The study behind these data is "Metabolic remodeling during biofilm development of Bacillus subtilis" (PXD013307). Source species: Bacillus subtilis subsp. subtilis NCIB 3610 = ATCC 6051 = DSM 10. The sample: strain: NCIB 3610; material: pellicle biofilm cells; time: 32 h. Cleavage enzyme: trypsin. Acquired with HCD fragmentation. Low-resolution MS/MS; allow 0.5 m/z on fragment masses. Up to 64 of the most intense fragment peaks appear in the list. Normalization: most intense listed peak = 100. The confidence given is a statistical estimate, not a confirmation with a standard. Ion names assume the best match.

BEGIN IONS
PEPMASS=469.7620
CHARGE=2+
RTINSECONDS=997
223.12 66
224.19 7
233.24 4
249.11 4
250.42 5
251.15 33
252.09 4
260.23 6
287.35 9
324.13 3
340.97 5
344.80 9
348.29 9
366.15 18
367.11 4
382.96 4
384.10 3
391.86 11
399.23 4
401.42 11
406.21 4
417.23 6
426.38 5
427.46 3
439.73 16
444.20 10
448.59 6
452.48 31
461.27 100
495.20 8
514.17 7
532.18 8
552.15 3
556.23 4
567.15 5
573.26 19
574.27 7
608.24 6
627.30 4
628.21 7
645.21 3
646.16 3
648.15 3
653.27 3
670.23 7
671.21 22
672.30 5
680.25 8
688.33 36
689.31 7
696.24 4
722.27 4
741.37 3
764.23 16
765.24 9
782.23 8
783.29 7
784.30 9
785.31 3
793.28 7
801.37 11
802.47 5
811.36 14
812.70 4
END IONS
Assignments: 223.12 -> a_2, 251.15 -> b_2, 287.35 -> y_4²⁺, 344.80 -> y_5²⁺, 366.15 -> b_3, 367.11 -> b_3 iso1, 401.42 -> y_6²⁺, 444.20 -> y_3, 495.20 -> b_4, 556.23 -> y_4-NH3, 573.26 -> y_4, 574.27 -> y_4 iso1, 608.24 -> b_5, 670.23 -> y_5-H2O, 671.21 -> y_5-NH3, 672.30 -> y_5-NH3 iso1, 688.33 -> y_5, 689.31 -> y_5 iso1, 764.23 -> b_6, 765.24 -> b_6 iso1, 784.30 -> y_6-NH3, 785.31 -> y_6-NH3 iso1, 801.37 -> y_6, 802.47 -> y_6 iso1
Best candidate: HIDELRR
Estimated confidence: 0.99
Modifications: none; Molecular formula: C39H67N15O12; Mass error: +0.1 ppm; Matched intensity: 49%; Cleavages seen: 6 of 6; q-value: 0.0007; Source protein: UDP-N-acetylglucosamine 1-carboxyvinyltransferase 2 (murAB, P19670); Protein positions: 334-340; Taxon: Bacillus subtilis; Measured neutral mass: 937.509 Da; Residues the ladder does not order: none